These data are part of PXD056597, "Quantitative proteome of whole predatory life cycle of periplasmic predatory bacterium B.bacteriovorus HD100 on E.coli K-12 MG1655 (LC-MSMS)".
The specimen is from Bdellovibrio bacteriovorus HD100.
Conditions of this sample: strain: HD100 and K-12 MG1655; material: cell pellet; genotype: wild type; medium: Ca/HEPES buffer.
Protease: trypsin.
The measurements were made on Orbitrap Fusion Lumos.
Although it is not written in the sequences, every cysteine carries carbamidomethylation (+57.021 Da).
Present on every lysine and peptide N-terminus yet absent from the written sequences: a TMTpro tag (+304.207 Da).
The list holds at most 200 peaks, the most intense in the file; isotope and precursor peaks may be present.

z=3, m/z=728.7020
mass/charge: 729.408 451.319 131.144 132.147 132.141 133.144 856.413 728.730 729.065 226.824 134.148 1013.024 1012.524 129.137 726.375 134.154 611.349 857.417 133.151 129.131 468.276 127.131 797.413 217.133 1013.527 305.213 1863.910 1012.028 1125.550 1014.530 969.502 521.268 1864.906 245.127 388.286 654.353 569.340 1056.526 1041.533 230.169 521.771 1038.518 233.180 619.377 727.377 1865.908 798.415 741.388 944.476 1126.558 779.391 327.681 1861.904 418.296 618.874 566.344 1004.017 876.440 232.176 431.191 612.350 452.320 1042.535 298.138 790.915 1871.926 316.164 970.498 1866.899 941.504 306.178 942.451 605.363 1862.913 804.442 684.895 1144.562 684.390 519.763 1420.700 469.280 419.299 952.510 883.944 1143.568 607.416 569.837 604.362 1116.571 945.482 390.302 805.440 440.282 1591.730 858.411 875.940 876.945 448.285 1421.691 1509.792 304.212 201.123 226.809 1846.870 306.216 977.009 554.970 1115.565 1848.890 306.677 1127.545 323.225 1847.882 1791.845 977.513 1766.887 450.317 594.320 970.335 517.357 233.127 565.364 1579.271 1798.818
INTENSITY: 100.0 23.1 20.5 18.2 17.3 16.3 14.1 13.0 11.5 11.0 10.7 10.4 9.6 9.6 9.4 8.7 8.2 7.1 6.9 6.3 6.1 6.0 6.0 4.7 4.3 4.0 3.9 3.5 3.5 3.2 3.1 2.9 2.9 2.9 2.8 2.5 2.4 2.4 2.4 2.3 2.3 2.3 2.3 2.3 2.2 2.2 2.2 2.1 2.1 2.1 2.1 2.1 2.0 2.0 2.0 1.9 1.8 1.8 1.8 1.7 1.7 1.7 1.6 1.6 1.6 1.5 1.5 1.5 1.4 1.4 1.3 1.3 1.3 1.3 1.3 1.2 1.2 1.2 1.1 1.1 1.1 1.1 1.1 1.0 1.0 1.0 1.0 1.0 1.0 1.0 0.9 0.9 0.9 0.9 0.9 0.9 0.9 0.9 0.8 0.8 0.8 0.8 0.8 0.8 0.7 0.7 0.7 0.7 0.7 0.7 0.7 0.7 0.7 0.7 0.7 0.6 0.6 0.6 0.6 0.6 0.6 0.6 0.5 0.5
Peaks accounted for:
y1 +K 451.319
y2 +C 611.349
y2^2 306.178
y3 +D 726.375
y4 +A 797.413
y5 +F 944.476
y6 +P 1041.533
y6^2 521.268
b1 +Y 468.276
b2 +W 654.353
b3 +S 741.388
b4 +D 856.413
b5 +L 969.502
b6 +S 1056.526
b7 +S 1143.568
y2-NH3 594.320
b6-H2O 1038.518
b7-H2O 1125.550
a1 440.282
a5 941.504
a7 1115.565
internal LS 201.123
internal PF-CO 217.133
internal PF 245.127
internal PFA 316.164
internal PFAD 431.191
cleaved tag 305.213
reporter 127.131
reporter 129.131
reporter 129.137
reporter 131.144
reporter 132.141
reporter 132.147
reporter 133.144
reporter 133.151
reporter 134.148
reporter 134.154
cleaved tag 13C 306.216
y2^2 13C 306.677
y1 13C 452.320
b1 13C 469.280
y6^2 13C 521.771
y2 13C 612.350
y3 13C 727.377
y4 13C 798.415
b4 13C 857.417
y5 13C 945.482
b5 13C 970.498
y6 13C 1042.535
b7-H2O 13C 1126.558
b7 13C 1144.562
Putative peptide: YWSDLSSPFADCK
Estimated confidence: near certain
PTMs: only the fixed ones; Formula: C87[13C]14H148N18[15N]4O29S; Monoisotopic mass: 2183.0854 Da; Error: -0.6 ppm; Matched intensity: 51%; Bonds covered: 12 of 12; Protein: Cytosol aminopeptidase (pepA, Q6MK58); Residues: 438-450; Protein's organism: Bdellovibrio bacteriovorus; Measured neutral mass: 2183.084 Da